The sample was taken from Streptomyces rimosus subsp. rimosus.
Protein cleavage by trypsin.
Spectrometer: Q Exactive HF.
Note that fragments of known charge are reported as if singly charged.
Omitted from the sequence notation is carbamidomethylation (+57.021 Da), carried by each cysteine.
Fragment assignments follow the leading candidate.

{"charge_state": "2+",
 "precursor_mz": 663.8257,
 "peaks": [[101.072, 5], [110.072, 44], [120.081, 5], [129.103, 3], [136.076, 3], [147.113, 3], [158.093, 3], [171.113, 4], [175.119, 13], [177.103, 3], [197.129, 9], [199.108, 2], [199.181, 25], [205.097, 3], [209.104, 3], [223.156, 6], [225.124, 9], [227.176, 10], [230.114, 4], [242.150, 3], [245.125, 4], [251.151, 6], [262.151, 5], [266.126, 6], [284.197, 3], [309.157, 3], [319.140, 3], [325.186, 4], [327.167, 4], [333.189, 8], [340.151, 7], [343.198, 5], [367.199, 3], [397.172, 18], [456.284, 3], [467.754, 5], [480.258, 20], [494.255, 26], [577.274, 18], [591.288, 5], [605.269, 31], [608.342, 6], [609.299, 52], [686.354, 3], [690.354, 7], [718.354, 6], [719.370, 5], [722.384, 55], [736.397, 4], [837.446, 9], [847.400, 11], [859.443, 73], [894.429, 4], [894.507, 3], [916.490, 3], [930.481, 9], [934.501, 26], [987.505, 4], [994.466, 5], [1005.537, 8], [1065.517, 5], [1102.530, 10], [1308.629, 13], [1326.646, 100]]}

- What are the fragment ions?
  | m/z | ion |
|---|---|
| 175.119 | y1 |
| 262.151 | y2 |
| 333.189 | y3 |
| 480.258 | y4 |
| 609.299 | y5 |
| 722.384 | y6 |
| 859.443 | y7 |
| 930.481 | y8 |
| 987.505 | y9 |
| 494.255 | y9(2+) |
| 1102.530 | y10 |
| 225.124 | b2 |
| 340.151 | b3 |
| 397.172 | b4 |
| 605.269 | b6 |
| 718.354 | b7 |
| 847.400 | b8 |
| 994.466 | b9 |
| 158.093 | y1-NH3 |
| 245.125 | y2-NH3 |
| 591.288 | y5-H2O |
| 197.129 | a2 |
| 577.274 | a6 |
| 690.354 | a7 |
| 1326.646 | precursor |
| 209.104 | int AH |
| 223.156 | int HI-CO |
| 251.151 | int HI |
| 266.126 | int GAH |
| 101.072 | Q immonium |
| 110.072 | H immonium |
| 120.081 | F immonium |

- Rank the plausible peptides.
  [Gln->pyro-Glu]-QLDGAHIEFASR
Estimated probability: 0.99
Could also be: none in contention

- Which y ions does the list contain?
  y1, y2, y3, y4, y5, y6, y7, y8, y9 and y10.

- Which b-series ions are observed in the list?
  b2, b3, b4, b6, b7, b8 and b9.

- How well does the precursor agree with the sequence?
  Error in ppm: +0.3 (calculated m/z 663.8255).